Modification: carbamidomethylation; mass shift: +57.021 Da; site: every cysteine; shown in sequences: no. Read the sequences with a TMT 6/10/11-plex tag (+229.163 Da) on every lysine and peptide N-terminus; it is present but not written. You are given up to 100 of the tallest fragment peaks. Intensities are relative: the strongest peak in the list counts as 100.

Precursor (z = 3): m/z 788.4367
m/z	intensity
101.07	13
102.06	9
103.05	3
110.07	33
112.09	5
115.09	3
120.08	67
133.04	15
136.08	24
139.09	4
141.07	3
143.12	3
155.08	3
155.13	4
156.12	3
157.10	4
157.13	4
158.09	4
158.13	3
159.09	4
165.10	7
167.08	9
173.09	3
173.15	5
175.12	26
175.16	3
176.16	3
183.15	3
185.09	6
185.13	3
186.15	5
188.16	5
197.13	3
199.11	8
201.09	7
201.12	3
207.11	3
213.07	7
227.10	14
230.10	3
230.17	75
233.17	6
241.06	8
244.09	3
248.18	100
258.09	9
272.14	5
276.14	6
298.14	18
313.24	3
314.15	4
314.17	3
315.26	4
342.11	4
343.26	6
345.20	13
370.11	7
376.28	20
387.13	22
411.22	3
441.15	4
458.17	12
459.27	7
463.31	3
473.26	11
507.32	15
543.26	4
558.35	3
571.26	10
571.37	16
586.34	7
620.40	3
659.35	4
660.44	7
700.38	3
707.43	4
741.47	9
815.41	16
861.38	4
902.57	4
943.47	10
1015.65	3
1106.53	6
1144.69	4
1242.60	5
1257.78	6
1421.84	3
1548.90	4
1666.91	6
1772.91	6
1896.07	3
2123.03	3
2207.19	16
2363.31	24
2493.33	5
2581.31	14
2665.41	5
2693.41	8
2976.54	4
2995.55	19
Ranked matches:
#1 DQLNDQYLELLEKQR | near certain, 99%
Mods: only the fixed ones; Molecular formula: C98[13C]8H173N25[15N]2O33; Mass error: -0.7 ppm; Protein: Coiled-coil domain-containing protein 93 (CCDC93, Q567U6); Protein's organism: Homo sapiens; Neutral mass: 2362.288 Da
Annotated peaks:
y1: 175.12
y3: 660.44
y5: 902.57
y6: 1015.65
y7: 1144.69
y8: 1257.78
y10: 1548.90
b1: 345.20
b2: 473.26
b3: 586.34
b4: 700.38
b5: 815.41
b6: 943.47
b7: 1106.53
y1-NH3: 158.09
a3: 558.35
parent: 2363.31
imm. Q: 101.07
imm. E: 102.06
imm. R-NH3: 112.09
imm. Y: 136.08
intact tag: 230.17

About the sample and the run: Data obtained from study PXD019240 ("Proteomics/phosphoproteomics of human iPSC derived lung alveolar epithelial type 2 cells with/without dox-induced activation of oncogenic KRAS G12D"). The sample originates from Homo sapiens. Recorded for this sample: strain: iPSC line with NKX2-1 GFP and SFTPC tdTomato reporters; material: iPSC-derived alveolar epithelial type 2 cells; genotype: doxycycline-inducible KRAS G12D in AAVS1; extract: whole proteome; tmt mix: doxycycline vs vehicle. Digestion of the proteins employed trypsin. Run on Q Exactive HF-X. Charge deconvolution was applied to those fragments whose charge was readable.